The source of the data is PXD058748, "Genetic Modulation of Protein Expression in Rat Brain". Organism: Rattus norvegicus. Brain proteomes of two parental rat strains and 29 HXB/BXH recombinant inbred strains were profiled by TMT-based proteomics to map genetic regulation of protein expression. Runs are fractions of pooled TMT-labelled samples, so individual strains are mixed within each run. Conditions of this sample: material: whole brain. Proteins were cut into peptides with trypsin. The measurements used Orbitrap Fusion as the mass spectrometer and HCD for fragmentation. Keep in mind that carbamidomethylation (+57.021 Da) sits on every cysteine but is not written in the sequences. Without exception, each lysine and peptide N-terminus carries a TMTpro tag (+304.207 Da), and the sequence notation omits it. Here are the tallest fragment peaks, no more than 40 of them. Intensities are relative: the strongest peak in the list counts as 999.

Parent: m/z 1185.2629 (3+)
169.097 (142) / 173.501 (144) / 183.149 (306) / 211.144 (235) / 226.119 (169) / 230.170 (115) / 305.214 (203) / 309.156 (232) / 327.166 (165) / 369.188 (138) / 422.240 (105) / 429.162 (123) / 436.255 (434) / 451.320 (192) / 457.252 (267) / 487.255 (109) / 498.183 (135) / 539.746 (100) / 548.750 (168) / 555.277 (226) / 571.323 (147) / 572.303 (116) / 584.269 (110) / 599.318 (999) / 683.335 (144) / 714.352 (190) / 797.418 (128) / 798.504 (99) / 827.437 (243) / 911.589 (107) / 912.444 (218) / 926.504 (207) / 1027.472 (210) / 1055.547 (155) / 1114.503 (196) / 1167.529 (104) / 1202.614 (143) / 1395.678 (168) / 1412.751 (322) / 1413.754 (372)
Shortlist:
1. MYPTDDSAPLPAGTLDQPLFEVIQEAM[+15.9949]QR (90%)
Molecular formula: C150[13C]7H246N36[15N]2O51S2; Error: +6.4 ppm; Matched intensity: 68%; Bonds covered: 7 of 28; Source protein: Glycogen debranching enzyme (Agl, A6HVA9); Residues: 1182-1210; Neutral mass: 3552.767 Da
Annotated peaks:
- 436.255: b1
- 599.318: b2
- 797.418: b4
- 912.444: b5
- 1027.472: b6
- 1114.503: b7
- 1395.678: b10
- 457.252: y4-CH4SO
- 714.352: y6-CH4SO
- 827.437: y7-CH4SO
- 926.504: y8-CH4SO
- 1055.547: y9-CH4SO
- 1202.614: y10-CH4SO
- 1412.751: y12-CH4SO
- 1167.529: b8-H2O
- 571.323: a2
- 226.119: int PAG
- 327.166: int PAGT
- 429.162: int PTDD
- 487.255: int PLFE
- 555.277: int PAGTLD
- 305.214: cleaved tag
- 1413.754: y12-CH4SO iso1